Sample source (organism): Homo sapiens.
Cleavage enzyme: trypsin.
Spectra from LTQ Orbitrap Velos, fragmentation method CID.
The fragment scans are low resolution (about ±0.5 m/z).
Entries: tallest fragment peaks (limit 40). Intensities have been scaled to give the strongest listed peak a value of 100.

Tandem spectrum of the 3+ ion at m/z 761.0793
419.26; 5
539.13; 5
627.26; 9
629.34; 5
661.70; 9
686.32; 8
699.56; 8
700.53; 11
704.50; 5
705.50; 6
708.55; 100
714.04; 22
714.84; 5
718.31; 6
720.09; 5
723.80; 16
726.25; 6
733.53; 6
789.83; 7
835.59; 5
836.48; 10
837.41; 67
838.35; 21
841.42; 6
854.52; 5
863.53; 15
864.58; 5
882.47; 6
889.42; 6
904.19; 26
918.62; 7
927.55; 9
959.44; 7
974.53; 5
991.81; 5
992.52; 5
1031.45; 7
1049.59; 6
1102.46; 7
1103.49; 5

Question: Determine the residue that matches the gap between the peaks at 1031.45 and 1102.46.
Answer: A gap of 71.01 fits alanine (A), residue mass 71.04.

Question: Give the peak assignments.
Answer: y5 627.26, y7 +PL 837.41, y7(2+) 419.26, y8 +H 974.53, y9 +G 1031.45, y10 +A 1102.46, y13(2+) +NK(+8)I 733.53, y14(2+) +I 789.83, y17(3+) +EQF 661.70, b6-17 686.32, b13-18(2+) 714.04, y15(2+) or b16(2+) 863.53, y16(2+) or b17(2+) 927.55, y7 iso1 838.35, y10 iso1 1103.49

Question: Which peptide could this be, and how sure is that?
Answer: QGLEQFINK(+8)IAGHPLAQNER(+10), 99%